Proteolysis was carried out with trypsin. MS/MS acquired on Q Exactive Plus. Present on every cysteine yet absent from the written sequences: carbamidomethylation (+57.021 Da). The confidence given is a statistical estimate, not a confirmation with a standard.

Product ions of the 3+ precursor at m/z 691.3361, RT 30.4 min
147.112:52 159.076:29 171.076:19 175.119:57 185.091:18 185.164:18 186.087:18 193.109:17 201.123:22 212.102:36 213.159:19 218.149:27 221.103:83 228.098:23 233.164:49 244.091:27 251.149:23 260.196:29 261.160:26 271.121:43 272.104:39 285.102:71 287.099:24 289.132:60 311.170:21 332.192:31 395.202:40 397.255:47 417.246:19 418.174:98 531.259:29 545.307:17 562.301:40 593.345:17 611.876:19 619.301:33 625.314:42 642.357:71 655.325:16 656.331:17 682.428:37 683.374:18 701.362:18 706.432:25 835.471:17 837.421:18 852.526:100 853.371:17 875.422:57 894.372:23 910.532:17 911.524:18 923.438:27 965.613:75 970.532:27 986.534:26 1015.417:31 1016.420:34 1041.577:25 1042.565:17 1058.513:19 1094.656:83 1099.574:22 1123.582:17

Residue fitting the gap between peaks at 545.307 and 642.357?
The gap is 97.050, which matches proline (P), residue mass 97.053.

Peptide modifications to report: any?
Yes. To be listed: oxidation on M1.

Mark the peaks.
147.11 -> y1 +K, 218.15 -> y2 +A, 332.19 -> y3 +N, 545.31 -> y5 +NV, 642.36 -> y6 +P, 970.53 -> y9 +TNL, 1041.58 -> y10 +A, 285.10 -> b2 +M(ox)H, 894.37 -> b7, 201.12 -> y2-NH3, 221.10 -> b2-CH4SO

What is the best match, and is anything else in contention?
M(ox)HTTPYFHATNLPNVNAK (99%)
Likely also present: CKELGITALHIK (2+), giving 260.20 -> y2, 289.13 -> b2, 397.26 -> y3, 418.17 -> b3, 531.26 -> b4, 682.43 -> y6, 701.36 -> b6, 852.53 -> y8, 965.61 -> y9, 986.53 -> b9, 1094.66 -> y10